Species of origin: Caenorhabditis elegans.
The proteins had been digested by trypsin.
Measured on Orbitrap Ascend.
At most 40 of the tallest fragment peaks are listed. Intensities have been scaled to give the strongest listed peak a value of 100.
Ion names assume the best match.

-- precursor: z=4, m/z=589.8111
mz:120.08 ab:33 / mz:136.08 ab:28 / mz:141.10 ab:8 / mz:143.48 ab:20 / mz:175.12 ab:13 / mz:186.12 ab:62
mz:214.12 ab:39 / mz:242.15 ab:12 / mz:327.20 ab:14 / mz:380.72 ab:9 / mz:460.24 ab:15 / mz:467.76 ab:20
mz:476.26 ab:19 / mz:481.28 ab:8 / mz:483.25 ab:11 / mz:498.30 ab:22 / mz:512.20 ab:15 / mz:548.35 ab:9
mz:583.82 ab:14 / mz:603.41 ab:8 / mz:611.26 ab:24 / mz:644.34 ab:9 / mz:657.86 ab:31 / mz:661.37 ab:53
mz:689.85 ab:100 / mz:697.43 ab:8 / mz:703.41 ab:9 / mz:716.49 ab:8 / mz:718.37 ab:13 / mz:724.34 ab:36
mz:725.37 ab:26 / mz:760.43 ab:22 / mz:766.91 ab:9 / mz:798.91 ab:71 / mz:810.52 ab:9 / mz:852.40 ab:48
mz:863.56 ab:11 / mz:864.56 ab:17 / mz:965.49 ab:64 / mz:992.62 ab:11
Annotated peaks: 120.08: b2-H2O^2; 136.08: Y immonium; 175.12: y1; 242.15: internal-IQ; 380.72: b6^2; 460.24: y11^3; 481.28: b4-NH3; 498.30: b4; 548.35: y4; 583.82: y9^2; 644.34: b5-NH3; 657.86: y11-CH4SO^2; 661.37: b5; 689.85: y11^2; 725.37: y12^2; 760.43: b6; 766.91: y13-CH4SO^2; 798.91: y13^2
Candidate: K[Carbamidomethyl]AIQYVFAPDVM[Oxidation]EKDFLLR
Chance of being right: 65%
Other contenders: [Carbamidomethyl]-KAIQYVFAPDVM[Oxidation]EKDFLLR 25%
Protein: Condensin complex subunit 1 (dpy-28, Q9U2M1)
Observed mass: 2355.215 Da